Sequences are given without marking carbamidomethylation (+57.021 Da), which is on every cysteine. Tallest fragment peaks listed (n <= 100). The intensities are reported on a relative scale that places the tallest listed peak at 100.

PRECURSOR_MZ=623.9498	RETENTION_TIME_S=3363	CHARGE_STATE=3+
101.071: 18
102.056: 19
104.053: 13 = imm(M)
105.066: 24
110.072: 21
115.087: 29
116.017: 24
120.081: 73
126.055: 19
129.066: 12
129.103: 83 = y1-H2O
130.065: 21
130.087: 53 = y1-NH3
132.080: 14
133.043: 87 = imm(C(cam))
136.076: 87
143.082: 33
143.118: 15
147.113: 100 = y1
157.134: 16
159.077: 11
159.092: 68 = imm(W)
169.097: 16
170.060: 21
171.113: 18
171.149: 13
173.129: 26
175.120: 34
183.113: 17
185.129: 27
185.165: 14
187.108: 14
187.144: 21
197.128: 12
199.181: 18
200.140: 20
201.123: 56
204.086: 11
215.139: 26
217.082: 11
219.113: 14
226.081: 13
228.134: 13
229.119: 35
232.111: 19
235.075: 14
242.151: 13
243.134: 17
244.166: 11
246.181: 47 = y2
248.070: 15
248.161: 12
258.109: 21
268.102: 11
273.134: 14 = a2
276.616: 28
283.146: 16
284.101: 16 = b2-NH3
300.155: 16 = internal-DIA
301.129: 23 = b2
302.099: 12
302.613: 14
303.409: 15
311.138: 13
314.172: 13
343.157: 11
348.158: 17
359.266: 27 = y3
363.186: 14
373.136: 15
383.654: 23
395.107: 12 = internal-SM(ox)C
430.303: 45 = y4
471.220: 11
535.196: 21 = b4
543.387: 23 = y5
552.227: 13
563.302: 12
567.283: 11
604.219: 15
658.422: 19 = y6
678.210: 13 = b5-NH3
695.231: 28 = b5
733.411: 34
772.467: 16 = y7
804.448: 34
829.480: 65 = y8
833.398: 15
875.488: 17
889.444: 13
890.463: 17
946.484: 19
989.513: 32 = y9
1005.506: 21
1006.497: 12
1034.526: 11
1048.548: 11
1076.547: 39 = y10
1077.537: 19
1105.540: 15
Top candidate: WNSM(ox)CVSCGNDIALVK
Reliability: confident
Calculated mass: 1868.8219 Da
Matched intensity: 36%
Bond coverage: 13 of 15
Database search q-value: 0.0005
Protein: Chymotrypsin-like elastase family member 3B (Cela3b, Q9CQ52)
Protein positions: 112-127
Neutral mass: 1868.828 Da
Order not shown by the fragments: W1-N2, S3-M4

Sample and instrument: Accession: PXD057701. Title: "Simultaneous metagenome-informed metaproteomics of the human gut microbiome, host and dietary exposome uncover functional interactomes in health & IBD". Organisms in this study: Homo sapiens and Mus musculus. Enzyme: trypsin. Fragmentation | HCD.